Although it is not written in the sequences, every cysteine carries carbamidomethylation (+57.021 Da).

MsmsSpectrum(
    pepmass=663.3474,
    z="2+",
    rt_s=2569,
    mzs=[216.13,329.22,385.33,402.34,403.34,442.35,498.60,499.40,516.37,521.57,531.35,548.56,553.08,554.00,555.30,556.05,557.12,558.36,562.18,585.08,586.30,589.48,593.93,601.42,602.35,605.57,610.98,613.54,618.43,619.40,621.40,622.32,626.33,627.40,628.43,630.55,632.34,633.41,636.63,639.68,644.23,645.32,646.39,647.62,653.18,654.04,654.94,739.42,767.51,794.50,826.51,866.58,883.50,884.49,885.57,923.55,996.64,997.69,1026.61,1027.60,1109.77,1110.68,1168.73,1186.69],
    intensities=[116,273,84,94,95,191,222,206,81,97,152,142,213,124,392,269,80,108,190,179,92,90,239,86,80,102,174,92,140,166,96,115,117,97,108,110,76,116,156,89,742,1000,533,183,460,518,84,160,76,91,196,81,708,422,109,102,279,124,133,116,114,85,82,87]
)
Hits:
* SQLLGSAHEVQR with an M+1 precursor	90%
Matched intensity: 38% | Source protein: Spectrin alpha chain, non-erythrocytic 1 (SPTAN1, Q13813) | Observed mass: 1324.680 Da (M+1 peak) | Order taken from the database: A7-H8, V10-R12
What each peak is:
402.34: y3+
531.35: y4+
739.42: y6+
826.51: y7+
883.50: y8+
996.64: y9+
1109.77: y10+
555.30: y10++
619.40: y11++
216.13: b2+
329.22: b3+
442.35: b4+
499.40: b5+
794.50: b8+
923.55: b9+
385.33: y3-NH3+
558.36: a6+
654.04: precursor-H2O++
884.49: y8+ isotope
997.69: y9+ isotope
1110.68: y10+ isotope

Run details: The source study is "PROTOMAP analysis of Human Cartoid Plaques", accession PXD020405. Taxonomy: Homo sapiens. Conditions of this sample: material: carotid atherosclerotic plaque tissue; clinical group: carotid atherosclerosis; method: SDS-PAGE in-gel tryptic digest, label-free LC-MS/MS; fraction: gel band 2. Digestion protease: trypsin. Note that fragmentation was by CID. The fragment scans are low resolution (about ±0.5 m/z).